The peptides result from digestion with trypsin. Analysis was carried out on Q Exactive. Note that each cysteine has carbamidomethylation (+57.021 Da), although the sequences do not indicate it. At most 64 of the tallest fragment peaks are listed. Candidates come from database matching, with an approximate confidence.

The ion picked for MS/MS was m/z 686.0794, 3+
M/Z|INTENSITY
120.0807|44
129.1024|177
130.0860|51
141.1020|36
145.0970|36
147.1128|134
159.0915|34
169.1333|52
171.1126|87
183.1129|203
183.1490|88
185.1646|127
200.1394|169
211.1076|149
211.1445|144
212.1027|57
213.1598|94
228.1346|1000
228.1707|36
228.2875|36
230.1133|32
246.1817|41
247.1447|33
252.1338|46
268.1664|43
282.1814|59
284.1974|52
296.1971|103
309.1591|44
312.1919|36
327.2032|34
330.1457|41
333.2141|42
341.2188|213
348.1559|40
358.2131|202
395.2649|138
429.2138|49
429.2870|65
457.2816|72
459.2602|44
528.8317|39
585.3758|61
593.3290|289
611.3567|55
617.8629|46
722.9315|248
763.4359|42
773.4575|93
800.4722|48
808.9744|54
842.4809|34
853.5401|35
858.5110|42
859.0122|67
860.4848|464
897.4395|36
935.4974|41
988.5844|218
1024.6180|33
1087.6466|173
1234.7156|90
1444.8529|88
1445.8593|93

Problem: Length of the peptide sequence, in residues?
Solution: 19 residues long.

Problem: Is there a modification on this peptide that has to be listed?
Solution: None to report.

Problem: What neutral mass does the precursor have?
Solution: The m/z less the proton mass (1.00728), all multiplied by 3, is 2055.216 Da.

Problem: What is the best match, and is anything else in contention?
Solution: LNLVATPLFVKPGIPYSVK
Confidence: very high, 99%

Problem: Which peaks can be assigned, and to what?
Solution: imm(F) (120.0807), y1-H2O+ (129.1024), y1-NH3+ (130.0860), y1+ (147.1128), internal VA (171.1126), internal PL-CO (183.1490), internal LV-CO (185.1646), a2+ (200.1394), b2-NH3+ (211.1076), internal PL (211.1445), internal LV (213.1598), b2+ (228.1346), y2-H2O+ (228.1707), y2+ (246.1817), internal FV (247.1447), internal PGI (268.1664), internal LVA (284.1974), internal TPL (312.1919), internal NLV (327.2032), internal PYS-H2O (330.1457), y3+ (333.2141), b3+ (341.2188), internal PYS (348.1559), internal PLF (358.2131), internal PLFV (457.2816), internal TPLF (459.2602), internal PLFVK (585.3758), y5+ (593.3290), y11++ (617.8629), y13++ (722.9315), y7+ (763.4359), y14++ (773.4575), y15++ (808.9744), y8-H2O+ (842.4809), y16++ (858.5110), y16++ M+1 (859.0122), y8+ (860.4848), y9+ (988.5844), y10+ (1087.6466), y11+ (1234.7156), y13+ (1444.8529), y13+ M+1 (1445.8593)

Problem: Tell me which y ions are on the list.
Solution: y1, y2, y3, y5, y7, y8, y9, y10, y11, y13, y14, y15 and y16.